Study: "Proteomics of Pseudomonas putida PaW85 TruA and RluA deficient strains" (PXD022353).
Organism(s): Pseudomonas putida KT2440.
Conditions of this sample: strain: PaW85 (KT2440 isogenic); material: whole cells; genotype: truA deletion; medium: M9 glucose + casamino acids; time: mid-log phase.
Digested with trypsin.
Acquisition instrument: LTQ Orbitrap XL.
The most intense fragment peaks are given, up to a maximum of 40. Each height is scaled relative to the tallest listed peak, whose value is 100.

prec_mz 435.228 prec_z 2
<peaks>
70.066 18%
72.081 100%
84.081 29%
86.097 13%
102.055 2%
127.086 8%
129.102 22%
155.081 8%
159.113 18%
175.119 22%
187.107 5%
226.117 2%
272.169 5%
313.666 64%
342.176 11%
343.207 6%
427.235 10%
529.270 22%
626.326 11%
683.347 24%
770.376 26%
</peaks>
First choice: VSGPGEAPR
ID confidence: 0.99
Other candidates: n/a
Intensity explained: 83%; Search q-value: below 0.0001; Organism: Pseudomonas putida; Order not fixed by the main ion series: G5-E6
Ions assigned:
- y1 +R, 175.119
- y2 +P, 272.169
- y3 +A, 343.207
- y5 +GE, 529.270
- y6 +P, 626.326
- y6 2+, 313.666
- y7 +G, 683.347
- y7 2+, 342.176
- y8 +S, 770.376
- b2 +VS, 187.107
- b3-H2O, 226.117
- a2, 159.113
- int(GP-CO), 127.086
- int(GP), 155.081
- P immonium, 70.066
- V immonium, 72.081
- E immonium, 102.055